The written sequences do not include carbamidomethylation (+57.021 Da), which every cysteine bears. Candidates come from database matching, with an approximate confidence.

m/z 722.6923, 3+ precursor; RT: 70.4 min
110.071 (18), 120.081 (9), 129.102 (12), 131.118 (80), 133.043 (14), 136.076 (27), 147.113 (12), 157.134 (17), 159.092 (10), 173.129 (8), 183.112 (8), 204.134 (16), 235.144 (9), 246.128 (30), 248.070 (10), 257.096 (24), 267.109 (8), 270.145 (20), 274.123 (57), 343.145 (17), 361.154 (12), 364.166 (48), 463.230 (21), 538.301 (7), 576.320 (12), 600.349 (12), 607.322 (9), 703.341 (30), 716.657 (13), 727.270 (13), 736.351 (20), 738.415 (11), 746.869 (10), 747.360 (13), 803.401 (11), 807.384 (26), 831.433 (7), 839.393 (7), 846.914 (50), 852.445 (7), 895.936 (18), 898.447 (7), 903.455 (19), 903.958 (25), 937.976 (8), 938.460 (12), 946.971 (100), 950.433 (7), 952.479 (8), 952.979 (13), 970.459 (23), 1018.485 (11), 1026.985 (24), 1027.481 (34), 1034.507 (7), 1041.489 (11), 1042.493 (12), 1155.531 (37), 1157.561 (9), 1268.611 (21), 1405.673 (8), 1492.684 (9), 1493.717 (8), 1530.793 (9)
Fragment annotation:
110.071: imm H
129.102: y1-H2O
133.043: imm C(cam)
136.076: imm Y
147.113: y1
204.134: y2
246.128: a2
248.070: int. CS
274.123: b2
343.145: b3-H2O
361.154: b3
364.166: y3
463.230: y4
576.320: y5
703.341: y12++
736.351: y6
803.401: y14++
807.384: y7
846.914: y15++
898.447: b8
903.455: y16++
903.958: y16++ M+1
937.976: y17-H2O++
938.460: y17-NH3++
946.971: y17++
970.459: y8
1018.485: y18-NH3++
1026.985: y18++
1027.481: y18++ M+1
1041.489: y9
1042.493: y9 M+1
1155.531: y10
1268.611: y11
1405.673: y12
Candidates:
1) LCSISLSHINAYACLVCGK, 99%
Modified residues: only the fixed ones; Formula: C92H152N26O28S3; Calculated mass: 2165.0432 Da; Error: +5.5 ppm; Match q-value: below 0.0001; Protein: Ubiquitin carboxyl-terminal hydrolase 39 (Usp39, Q3TIX9); Protein positions: 122-140; Taxon: Mus musculus; Measured neutral mass: 2165.055 Da

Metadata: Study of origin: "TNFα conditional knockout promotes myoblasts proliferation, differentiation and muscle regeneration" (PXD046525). Species sampled: Mus musculus. Experimental condition: material: primary myoblasts; genotype: floxed control (Tnf flox); time: 2 days differentiation; extract: nuclear protein fraction. Peptides were produced with trypsin as the protease. Fragmentation by HCD; spectra measured on Orbitrap Exploris 480.